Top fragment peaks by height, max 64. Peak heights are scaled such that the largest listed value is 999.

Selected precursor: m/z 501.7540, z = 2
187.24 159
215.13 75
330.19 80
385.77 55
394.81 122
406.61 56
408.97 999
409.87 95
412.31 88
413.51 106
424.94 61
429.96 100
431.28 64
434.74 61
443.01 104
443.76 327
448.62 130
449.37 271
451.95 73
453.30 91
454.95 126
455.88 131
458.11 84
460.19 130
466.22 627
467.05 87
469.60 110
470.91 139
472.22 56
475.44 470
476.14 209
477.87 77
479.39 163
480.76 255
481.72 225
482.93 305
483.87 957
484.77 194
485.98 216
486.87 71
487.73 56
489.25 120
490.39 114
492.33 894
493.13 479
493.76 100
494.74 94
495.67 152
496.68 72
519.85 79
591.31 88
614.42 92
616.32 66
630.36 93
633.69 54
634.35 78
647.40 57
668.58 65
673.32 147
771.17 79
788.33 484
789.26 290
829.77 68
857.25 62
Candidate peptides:
  TLDNFHGAK (prob. 90%)
Modifications: none
Error: +0.4 ppm
Bond coverage: 3 of 8
Source protein: UDP-N-acetylmuramate--L-alanine ligase (murC, A0ABT5UVH3)
Location: 314-322
Taxon: Eubacterium limosum
Measured neutral mass: 1001.493 Da
Fragment annotation: 412.31 -> y4 | 673.32 -> y6 | 788.33 -> y7 | 394.81 -> y7^2+ | 215.13 -> b2 | 330.19 -> b3 | 591.31 -> b5 | 771.17 -> y7-NH3 | 187.24 -> a2 | 492.33 -> p-H2O^2+ | 789.26 -> y7 iso1

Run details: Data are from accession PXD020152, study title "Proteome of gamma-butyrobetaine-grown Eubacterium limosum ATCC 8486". Sample organism: Eubacterium limosum. Sample conditions: strain: ATCC 8486; genome: CP019962.1; material: cells; treatment: gamma-butyrobetaine as growth substrate; dose: 50 mM; medium: defined anaerobic low salt medium. Digestion enzyme: trypsin. Which instrument? Orbitrap Fusion. Fragment m/z values are accurate only to about 0.5.